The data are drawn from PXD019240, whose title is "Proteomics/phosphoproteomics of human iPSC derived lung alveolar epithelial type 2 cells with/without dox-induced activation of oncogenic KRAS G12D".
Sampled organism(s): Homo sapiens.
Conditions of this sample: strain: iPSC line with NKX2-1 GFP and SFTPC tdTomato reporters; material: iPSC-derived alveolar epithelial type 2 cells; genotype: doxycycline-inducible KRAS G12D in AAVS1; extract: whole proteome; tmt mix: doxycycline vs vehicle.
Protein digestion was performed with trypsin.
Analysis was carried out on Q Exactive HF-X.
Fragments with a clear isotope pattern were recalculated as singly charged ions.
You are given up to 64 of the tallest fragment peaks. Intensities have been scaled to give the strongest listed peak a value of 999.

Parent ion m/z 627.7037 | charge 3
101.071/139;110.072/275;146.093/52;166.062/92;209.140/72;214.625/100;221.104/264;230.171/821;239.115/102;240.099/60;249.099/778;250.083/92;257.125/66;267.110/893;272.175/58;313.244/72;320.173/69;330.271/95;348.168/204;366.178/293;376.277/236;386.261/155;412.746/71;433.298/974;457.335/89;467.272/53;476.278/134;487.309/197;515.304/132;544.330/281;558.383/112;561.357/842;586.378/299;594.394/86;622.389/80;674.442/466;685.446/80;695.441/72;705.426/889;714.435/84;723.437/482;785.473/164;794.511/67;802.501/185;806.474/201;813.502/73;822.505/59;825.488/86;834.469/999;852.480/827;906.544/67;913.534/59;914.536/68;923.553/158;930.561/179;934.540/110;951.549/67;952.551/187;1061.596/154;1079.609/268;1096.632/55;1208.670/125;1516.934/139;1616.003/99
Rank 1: EHVK(tmt)EVQQLQGK(tmt) (very high)
Elemental formula: C77[13C]8H143N21[15N]2O24; Monoisotopic mass: 1880.0885 Da; Explained intensity: 81%; Bond coverage: 10 of 11; Protein: Ribosome-binding protein 1 (RRBP1, Q9P2E9); Position in protein: 768-779; Observed mass: 1880.089 Da
Fragment annotation: imm. Q 101.071, imm. H 110.072, intact tag 230.171, a2 239.115, b2-H2O 249.099, int(QQ) 257.125, b2 267.110, b3-H2O 348.168, b3 366.178, y1 376.277, y2 433.298, int(VK(tmt)) 457.335, b6-H2O++ 467.272, b6++ 476.278, int(K(tmt)E) 487.309, y3-NH3 544.330, y3 561.357, int(VK(tmt)E) 586.378, int(HVK(tmt)) 594.394, y4 674.442, int(VK(tmt)EV) 685.446, a4 695.441, b4-H2O 705.426, int(K(tmt)EVQ) 714.435, b4 723.437, y5-NH3 785.473, y5 802.501, b5-H2O 834.469, b5 852.480, y6-NH3 913.534, y6-NH3 13C 914.536, a6 923.553, y6 930.561, b6 951.549, b7-H2O 1061.596, b7 1079.609